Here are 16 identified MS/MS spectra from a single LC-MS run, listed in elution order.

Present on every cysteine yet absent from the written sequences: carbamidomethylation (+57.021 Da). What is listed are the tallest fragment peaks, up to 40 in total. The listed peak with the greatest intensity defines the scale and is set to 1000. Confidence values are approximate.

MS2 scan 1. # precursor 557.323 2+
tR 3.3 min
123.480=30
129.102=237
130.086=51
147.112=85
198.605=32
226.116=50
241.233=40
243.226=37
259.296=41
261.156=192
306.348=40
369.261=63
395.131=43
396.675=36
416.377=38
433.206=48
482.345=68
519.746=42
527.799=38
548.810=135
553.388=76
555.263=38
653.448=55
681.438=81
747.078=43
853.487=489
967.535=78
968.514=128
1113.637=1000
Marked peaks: [(147.112, "y1"), (261.156, "y2"), (433.206, "y4"), (369.261, "b3"), (482.345, "b4"), (553.388, "b5"), (681.438, "b6"), (853.487, "b8"), (967.535, "b9"), (129.102, "y1-H2O"), (130.086, "y1-NH3"), (653.448, "a6"), (548.810, "p-NH3^2"), (1113.637, "p")]
Ranking:
1. RVILAQGDNK, 99%
Modifications: none
Elemental formula: C47H84N16O15

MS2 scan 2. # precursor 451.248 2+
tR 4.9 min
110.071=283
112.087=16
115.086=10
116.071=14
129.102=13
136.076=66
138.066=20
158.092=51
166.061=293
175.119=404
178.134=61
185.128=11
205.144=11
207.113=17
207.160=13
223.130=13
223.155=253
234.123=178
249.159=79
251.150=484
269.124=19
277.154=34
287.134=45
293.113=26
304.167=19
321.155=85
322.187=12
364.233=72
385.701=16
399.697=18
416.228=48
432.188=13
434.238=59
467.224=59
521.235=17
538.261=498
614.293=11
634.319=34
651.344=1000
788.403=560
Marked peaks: [(175.119, "y1"), (467.224, "y3"), (538.261, "y4"), (651.344, "y5"), (788.403, "y6"), (251.150, "b2"), (364.233, "b3"), (158.092, "y1-NH3"), (287.134, "y2-NH3"), (521.235, "y4-NH3"), (634.319, "y5-NH3"), (385.701, "y6-H2O^2"), (223.155, "a2"), (185.128, "internal LA"), (293.113, "internal YE"), (322.187, "internal HLA"), (110.071, "immonium H"), (112.087, "immonium R-NH3"), (136.076, "immonium Y")]
Ranking:
1. IHLAYER, 99%
Modifications: none
Elemental formula: C41H64N12O11

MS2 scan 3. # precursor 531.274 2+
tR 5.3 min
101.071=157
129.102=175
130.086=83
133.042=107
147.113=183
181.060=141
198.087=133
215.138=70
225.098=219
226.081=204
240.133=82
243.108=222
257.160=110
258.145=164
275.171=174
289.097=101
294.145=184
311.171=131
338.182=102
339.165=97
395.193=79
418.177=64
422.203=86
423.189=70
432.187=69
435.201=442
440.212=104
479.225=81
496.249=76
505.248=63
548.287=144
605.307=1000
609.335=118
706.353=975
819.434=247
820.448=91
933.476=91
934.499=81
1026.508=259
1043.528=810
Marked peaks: [(147.113, "y1"), (275.171, "y2"), (435.201, "y3"), (548.287, "y4"), (605.307, "y5"), (706.353, "y6"), (819.434, "y7"), (933.476, "y8"), (243.108, "b2"), (129.102, "y1-H2O"), (130.086, "y1-NH3"), (257.160, "y2-H2O"), (258.145, "y2-NH3"), (418.177, "y3-NH3"), (225.098, "b2-H2O"), (226.081, "b2-NH3"), (338.182, "b3-H2O"), (339.165, "b3-NH3"), (440.212, "b4-NH3"), (496.249, "b5-H2O"), (609.335, "b6-H2O"), (101.071, "a1"), (215.138, "internal LT"), (289.097, "internal CQ"), (432.187, "internal TGLC"), (133.042, "immonium C(cam)")]
Ranking:
1. QNLTGLCQK, 99%
Modifications: only the fixed ones
Elemental formula: C43H76N14O15S

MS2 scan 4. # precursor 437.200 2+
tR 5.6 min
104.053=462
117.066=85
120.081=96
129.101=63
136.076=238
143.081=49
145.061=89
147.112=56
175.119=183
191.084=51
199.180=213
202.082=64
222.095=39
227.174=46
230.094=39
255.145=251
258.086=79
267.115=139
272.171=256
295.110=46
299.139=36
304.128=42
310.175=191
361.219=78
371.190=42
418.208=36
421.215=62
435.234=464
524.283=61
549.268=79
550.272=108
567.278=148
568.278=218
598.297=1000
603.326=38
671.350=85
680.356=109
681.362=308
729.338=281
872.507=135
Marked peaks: [(175.119, "y1"), (272.171, "y2"), (435.234, "y3"), (598.297, "y4"), (729.338, "y5"), (145.061, "b2"), (255.145, "y2-NH3"), (418.208, "y3-NH3"), (117.066, "a2"), (267.115, "internal MY-CO"), (295.110, "internal MY"), (104.053, "immonium M"), (136.076, "immonium Y")]
Ranking:
1. GSMYYPR, 99%
Modifications: none
Elemental formula: C39H56N10O11S

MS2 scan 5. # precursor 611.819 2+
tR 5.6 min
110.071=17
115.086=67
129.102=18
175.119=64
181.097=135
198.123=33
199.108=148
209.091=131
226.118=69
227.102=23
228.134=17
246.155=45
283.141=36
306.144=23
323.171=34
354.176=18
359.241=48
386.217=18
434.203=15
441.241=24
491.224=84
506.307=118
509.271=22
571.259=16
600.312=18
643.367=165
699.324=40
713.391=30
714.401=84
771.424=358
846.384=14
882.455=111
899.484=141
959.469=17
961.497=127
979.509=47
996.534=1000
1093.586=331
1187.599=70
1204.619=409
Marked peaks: [(175.119, "y1"), (246.155, "y2"), (359.241, "y3"), (506.307, "y4"), (643.367, "y5"), (714.401, "y6"), (771.424, "y7"), (386.217, "y7^2"), (899.484, "y8"), (996.534, "y9"), (1093.586, "y10"), (227.102, "b2"), (882.455, "y8-NH3"), (979.509, "y9-NH3"), (209.091, "b2-H2O"), (306.144, "b3-H2O"), (434.203, "b4-H2O"), (491.224, "b5-H2O"), (699.324, "b7-H2O"), (846.384, "b8-H2O"), (959.469, "b9-H2O"), (199.108, "a2"), (198.123, "internal PQ-CO"), (226.118, "internal PQ"), (283.141, "internal PQG"), (323.171, "internal PPQ"), (354.176, "internal PQGA"), (110.071, "immonium H")]
Ranking:
1. EPPQGAHFLAR, 99%
Modifications: none
Elemental formula: C55H83N17O15

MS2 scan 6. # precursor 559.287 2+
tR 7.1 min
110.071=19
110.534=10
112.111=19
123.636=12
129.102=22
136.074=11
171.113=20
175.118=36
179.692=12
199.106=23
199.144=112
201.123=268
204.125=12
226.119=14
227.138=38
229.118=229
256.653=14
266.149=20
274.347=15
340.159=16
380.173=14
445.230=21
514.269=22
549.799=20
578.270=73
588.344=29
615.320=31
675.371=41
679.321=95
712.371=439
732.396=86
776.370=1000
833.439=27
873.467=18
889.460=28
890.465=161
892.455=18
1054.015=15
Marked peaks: [(175.118, "y1"), (578.270, "y4"), (679.321, "y5"), (340.159, "y5^2"), (776.370, "y6"), (889.460, "y7"), (445.230, "y7^2"), (229.118, "b2"), (514.269, "y4-CH4SO"), (615.320, "y5-CH4SO"), (712.371, "y6-CH4SO"), (380.173, "y6-NH3^2"), (201.123, "a2"), (171.113, "internal PT-CO"), (199.106, "internal PT")]
Ranking:
1. DIIPTQM(+15.99)QR, 98%
Modifications: oxidation on M7
Elemental formula: C46H80N14O16S

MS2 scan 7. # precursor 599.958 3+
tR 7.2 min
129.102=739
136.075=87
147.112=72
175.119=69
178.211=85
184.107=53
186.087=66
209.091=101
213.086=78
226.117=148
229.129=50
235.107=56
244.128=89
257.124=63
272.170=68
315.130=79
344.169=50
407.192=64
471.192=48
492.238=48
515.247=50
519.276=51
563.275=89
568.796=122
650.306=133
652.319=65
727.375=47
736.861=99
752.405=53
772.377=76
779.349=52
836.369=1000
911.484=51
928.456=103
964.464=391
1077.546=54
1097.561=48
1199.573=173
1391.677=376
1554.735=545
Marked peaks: [(175.119, "y1"), (492.238, "y3"), (563.275, "y4"), (650.306, "y5"), (779.349, "y6"), (836.369, "y7"), (964.464, "y8"), (1077.546, "y9"), (1391.677, "y12"), (1554.735, "y13"), (244.128, "b2"), (407.192, "b3"), (344.169, "y2-NH3"), (226.117, "b2-H2O"), (235.107, "internal YA"), (315.130, "internal AEN"), (136.075, "immonium Y")]
Ranking:
1. DKYAENLKGESAMWR, 99%
Modifications: none
Elemental formula: C78H120N22O25S

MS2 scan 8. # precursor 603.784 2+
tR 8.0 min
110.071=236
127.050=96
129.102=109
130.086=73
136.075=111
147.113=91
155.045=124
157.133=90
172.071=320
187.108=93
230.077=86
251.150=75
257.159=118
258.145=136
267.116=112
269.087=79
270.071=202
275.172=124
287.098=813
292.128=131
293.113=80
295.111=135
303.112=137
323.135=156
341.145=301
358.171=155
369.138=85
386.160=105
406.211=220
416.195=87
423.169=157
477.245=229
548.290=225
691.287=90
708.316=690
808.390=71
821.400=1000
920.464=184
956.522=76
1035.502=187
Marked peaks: [(147.113, "y1"), (275.172, "y2"), (406.211, "y3"), (477.245, "y4"), (548.290, "y5"), (708.316, "y6"), (821.400, "y7"), (920.464, "y8"), (1035.502, "y9"), (172.071, "b2"), (287.098, "b3"), (129.102, "y1-H2O"), (130.086, "y1-NH3"), (257.159, "y2-H2O"), (258.145, "y2-NH3"), (691.287, "y6-NH3"), (155.045, "b2-NH3"), (269.087, "b3-H2O"), (270.071, "b3-NH3"), (369.138, "b4-NH3"), (230.077, "internal ND"), (303.112, "internal CAA"), (416.195, "internal LCAA")]
Ranking:
1. GNDVLCAAMQK, 99%
Modifications: only the fixed ones
Elemental formula: C48H83N15O17S2

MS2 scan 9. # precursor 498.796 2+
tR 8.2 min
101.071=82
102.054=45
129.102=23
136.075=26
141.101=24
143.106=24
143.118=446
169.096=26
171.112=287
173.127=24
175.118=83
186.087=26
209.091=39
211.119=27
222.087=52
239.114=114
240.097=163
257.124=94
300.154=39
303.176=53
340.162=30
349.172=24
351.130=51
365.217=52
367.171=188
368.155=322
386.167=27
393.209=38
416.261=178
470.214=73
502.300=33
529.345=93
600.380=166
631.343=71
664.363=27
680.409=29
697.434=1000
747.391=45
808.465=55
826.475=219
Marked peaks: [(175.118, "y1"), (303.176, "y2"), (416.261, "y3"), (529.345, "y4"), (600.380, "y5"), (697.434, "y6"), (826.475, "y7"), (171.112, "b2"), (300.154, "b3"), (680.409, "y6-NH3"), (808.465, "y7-H2O"), (143.118, "a2"), (141.101, "internal PA-CO"), (169.096, "internal PA"), (101.071, "immonium Q"), (102.054, "immonium E")]
Ranking:
1. AVEPALLQR, 99%
Modifications: none
Elemental formula: C44H77N13O13

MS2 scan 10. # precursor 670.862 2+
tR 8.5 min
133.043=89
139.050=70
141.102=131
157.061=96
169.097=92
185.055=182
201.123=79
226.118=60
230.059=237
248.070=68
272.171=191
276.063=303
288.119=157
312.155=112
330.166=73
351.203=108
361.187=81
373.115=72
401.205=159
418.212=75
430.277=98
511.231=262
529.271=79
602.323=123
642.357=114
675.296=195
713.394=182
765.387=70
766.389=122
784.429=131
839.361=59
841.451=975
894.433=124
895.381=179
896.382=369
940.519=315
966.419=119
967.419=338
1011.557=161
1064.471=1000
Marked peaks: [(272.171, "y2"), (529.271, "y4"), (642.357, "y5"), (713.394, "y6"), (784.429, "y7"), (841.451, "y8"), (1011.557, "y10"), (201.123, "b2"), (330.166, "b3"), (401.205, "b4"), (312.155, "b3-H2O"), (288.119, "internal SEA")]
Ranking:
1. LSEAVGAALQEPR, 99%
Modifications: none
Elemental formula: C57H97N17O20

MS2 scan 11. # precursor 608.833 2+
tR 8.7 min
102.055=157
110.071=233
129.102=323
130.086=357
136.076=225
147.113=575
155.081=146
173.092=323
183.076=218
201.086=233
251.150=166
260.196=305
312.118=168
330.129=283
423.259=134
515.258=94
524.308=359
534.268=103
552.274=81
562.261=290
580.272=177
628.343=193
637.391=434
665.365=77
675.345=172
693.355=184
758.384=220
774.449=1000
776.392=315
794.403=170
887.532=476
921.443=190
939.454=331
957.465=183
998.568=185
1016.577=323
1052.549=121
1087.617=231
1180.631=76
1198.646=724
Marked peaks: [(147.113, "y1"), (260.196, "y2"), (423.259, "y3"), (524.308, "y4"), (637.391, "y5"), (774.449, "y6"), (887.532, "y7"), (1016.577, "y8"), (1087.617, "y9"), (201.086, "b2"), (330.129, "b3"), (580.272, "b5"), (693.355, "b6"), (794.403, "b7"), (957.465, "b8"), (129.102, "y1-H2O"), (130.086, "y1-NH3"), (998.568, "y8-H2O"), (183.076, "b2-H2O"), (312.118, "b3-H2O"), (562.261, "b5-H2O"), (675.345, "b6-H2O"), (776.392, "b7-H2O"), (939.454, "b8-H2O"), (1052.549, "b9-H2O"), (102.055, "a1"), (173.092, "a2"), (552.274, "a5"), (665.365, "a6"), (251.150, "internal LH"), (515.258, "internal HLTY"), (110.071, "immonium H"), (136.076, "immonium Y")]
Ranking:
1. EAELHLTYLK, 99%
Modifications: none
Elemental formula: C56H89N13O17

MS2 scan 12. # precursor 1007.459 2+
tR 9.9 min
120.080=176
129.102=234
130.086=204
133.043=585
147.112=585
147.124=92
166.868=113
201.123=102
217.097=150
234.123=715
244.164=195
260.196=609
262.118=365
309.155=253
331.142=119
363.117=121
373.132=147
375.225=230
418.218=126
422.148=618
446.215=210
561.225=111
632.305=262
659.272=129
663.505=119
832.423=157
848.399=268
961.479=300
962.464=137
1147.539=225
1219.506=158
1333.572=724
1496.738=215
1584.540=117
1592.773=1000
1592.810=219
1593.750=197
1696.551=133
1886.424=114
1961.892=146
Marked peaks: [(147.112, "y1"), (260.196, "y2"), (375.225, "y3"), (848.399, "y7"), (961.479, "y8"), (1592.773, "y13"), (262.118, "b2"), (422.148, "b3"), (129.102, "y1-H2O"), (130.086, "y1-NH3"), (234.123, "a2"), (201.123, "internal LS"), (309.155, "internal PPN"), (373.132, "internal QED"), (446.215, "internal PPNH"), (120.080, "immonium F"), (133.043, "immonium C(cam)")]
Ranking:
1. NFCPPNHWLSEQEDIK, 90%
Modifications: only the fixed ones
Elemental formula: C89H128N24O28S

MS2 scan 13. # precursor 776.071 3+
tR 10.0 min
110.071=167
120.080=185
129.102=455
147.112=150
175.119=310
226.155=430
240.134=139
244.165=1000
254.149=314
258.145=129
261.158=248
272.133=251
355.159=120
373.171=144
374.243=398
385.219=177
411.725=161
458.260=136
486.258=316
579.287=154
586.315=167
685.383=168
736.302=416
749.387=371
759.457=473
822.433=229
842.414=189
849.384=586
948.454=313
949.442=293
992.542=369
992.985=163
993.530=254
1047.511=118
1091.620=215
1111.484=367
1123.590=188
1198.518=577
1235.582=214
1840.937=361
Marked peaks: [(147.112, "y1"), (244.165, "y2"), (586.315, "y5"), (685.383, "y6"), (822.433, "y7"), (411.725, "y7^2"), (992.542, "y9"), (1091.620, "y10"), (1840.937, "y17"), (258.145, "b2"), (373.171, "b3"), (486.258, "b4"), (1235.582, "b11"), (129.102, "y1-H2O"), (226.155, "y2-H2O"), (240.134, "b2-H2O"), (355.159, "b3-H2O"), (458.260, "a4"), (110.071, "immonium H"), (120.080, "immonium F")]
Ranking:
1. KEDLPTSSETFVGLHVENVPK, 99%
Modifications: none
Elemental formula: C103H164N26O35

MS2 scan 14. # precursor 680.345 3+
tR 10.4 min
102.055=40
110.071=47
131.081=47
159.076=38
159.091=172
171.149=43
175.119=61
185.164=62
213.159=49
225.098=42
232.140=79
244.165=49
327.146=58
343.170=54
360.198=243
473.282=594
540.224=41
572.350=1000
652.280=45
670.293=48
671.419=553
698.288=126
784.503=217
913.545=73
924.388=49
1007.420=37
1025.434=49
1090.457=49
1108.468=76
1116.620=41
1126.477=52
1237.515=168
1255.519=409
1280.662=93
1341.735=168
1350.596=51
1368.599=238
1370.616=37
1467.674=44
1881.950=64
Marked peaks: [(175.119, "y1"), (232.140, "y2"), (360.198, "y3"), (473.282, "y4"), (572.350, "y5"), (671.419, "y6"), (784.503, "y7"), (913.545, "y8"), (1341.735, "y12"), (159.076, "b2"), (698.288, "b6"), (924.388, "b8"), (1025.434, "b9"), (1126.477, "b10"), (1255.519, "b11"), (1368.599, "b12"), (1467.674, "b13"), (343.170, "y3-NH3"), (327.146, "b3-H2O"), (1007.420, "b9-H2O"), (1108.468, "b10-H2O"), (1237.515, "b11-H2O"), (1350.596, "b12-H2O"), (131.081, "a2"), (670.293, "a6"), (185.164, "internal LV-CO"), (213.159, "internal LV"), (225.098, "internal SH"), (102.055, "immonium E"), (110.071, "immonium H"), (159.091, "immonium W")]
Ranking:
1. GTWESHPETTELVVLQGR, 99%
Modifications: none
Elemental formula: C89H139N25O30

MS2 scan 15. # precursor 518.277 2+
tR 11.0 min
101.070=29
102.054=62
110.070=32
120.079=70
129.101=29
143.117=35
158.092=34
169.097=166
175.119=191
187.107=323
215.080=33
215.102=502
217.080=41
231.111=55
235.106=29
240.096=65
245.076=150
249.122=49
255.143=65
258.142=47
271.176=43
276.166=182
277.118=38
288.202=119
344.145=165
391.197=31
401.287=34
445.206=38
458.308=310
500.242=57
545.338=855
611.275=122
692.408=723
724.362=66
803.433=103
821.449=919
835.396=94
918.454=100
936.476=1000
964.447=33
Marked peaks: [(175.119, "y1"), (288.202, "y2"), (401.287, "y3"), (458.308, "y4"), (545.338, "y5"), (692.408, "y6"), (821.449, "y7"), (936.476, "y8"), (215.102, "b2"), (344.145, "b3"), (158.092, "y1-NH3"), (271.176, "y2-NH3"), (803.433, "y7-H2O"), (187.107, "a2"), (217.080, "internal DE-CO"), (235.106, "internal FS"), (245.076, "internal DE"), (249.122, "internal EF-CO"), (258.142, "internal SGI"), (277.118, "internal EF"), (102.054, "immonium E"), (120.079, "immonium F")]
Ranking:
1. VDEFSGILR, 99%
Modifications: none
Elemental formula: C46H74N12O15

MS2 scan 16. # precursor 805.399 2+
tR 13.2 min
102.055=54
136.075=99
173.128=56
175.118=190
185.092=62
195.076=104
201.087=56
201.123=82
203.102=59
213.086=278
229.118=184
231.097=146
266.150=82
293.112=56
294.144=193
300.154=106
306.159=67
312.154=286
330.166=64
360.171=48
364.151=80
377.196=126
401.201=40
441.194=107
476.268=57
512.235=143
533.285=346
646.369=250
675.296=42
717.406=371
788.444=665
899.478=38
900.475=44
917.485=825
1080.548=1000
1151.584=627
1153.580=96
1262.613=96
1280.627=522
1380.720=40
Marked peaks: [(175.118, "y1"), (306.159, "y2"), (377.196, "y3"), (476.268, "y4"), (533.285, "y5"), (646.369, "y6"), (717.406, "y7"), (788.444, "y8"), (917.485, "y9"), (1080.548, "y10"), (1151.584, "y11"), (1280.627, "y12"), (231.097, "b2"), (330.166, "b3"), (360.171, "y3-NH3"), (899.478, "y9-H2O"), (1262.613, "y12-H2O"), (213.086, "b2-H2O"), (312.154, "b3-H2O"), (441.194, "b4-H2O"), (512.235, "b5-H2O"), (675.296, "b6-H2O"), (102.055, "a1"), (203.102, "a2"), (173.128, "internal TV-CO"), (201.087, "internal EA"), (201.123, "internal TV"), (229.118, "internal VE"), (293.112, "internal YE"), (300.154, "internal VEA"), (364.151, "internal EAY"), (401.201, "internal TVEA"), (136.075, "immonium Y")]
Ranking:
1. ETVEAYEAALGVAMR, 99%
Modifications: none
Elemental formula: C69H112N18O24S

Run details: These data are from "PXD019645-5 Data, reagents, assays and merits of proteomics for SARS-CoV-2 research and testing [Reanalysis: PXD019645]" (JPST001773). Protease: trypsin. Instrument: Orbitrap Fusion Lumos.